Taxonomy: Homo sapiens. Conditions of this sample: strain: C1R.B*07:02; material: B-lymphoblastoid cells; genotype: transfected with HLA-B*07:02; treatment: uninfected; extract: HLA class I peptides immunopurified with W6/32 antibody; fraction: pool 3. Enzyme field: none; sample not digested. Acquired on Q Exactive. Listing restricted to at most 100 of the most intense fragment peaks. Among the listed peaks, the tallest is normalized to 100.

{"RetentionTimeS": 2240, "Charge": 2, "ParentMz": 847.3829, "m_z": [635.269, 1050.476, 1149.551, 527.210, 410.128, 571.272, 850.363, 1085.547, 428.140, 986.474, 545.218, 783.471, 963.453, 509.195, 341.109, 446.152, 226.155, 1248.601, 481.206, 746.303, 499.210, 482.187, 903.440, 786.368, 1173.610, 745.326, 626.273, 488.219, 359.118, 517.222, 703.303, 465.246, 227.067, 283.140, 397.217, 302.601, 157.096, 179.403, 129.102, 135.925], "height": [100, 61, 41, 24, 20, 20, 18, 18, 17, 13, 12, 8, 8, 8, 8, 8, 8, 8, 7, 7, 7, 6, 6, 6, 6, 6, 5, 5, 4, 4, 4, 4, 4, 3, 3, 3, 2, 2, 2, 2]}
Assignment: EDNSVVSLSQPKM[+15.9949]DE, near certain
Monoisotopic mass: 1692.7512 Da
Precursor mass error: +0.0 ppm
Bond coverage: 8 of 14
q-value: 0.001
Protein match: Transitional endoplasmic reticulum ATPase (VCP, P55072)
Residues: 34-48
Protein's organism: Homo sapiens
Measured neutral mass: 1692.751 Da
Order not shown by the fragments: E1-N3, S9-Q10, P11-K12, M13-E15
Annotated peaks: 410.13 y3, 635.27 y5, 850.36 y7, 963.45 y8, 1050.48 y9, 1149.55 y10, 1248.60 y11, 359.12 b3, 446.15 b4, 545.22 b5, 571.27 y5-CH4SO, 745.33 y6-H2O, 746.30 y6-NH3, 786.37 y7-CH4SO, 986.47 y9-CH4SO, 517.22 y9-NH3^2, 1085.55 y10-CH4SO, 227.07 b2-H2O, 341.11 b3-H2O, 428.14 b4-H2O, 527.21 b5-H2O, 626.27 b6-H2O, 226.16 internal PK, 488.22 internal PKM[+15.9949]D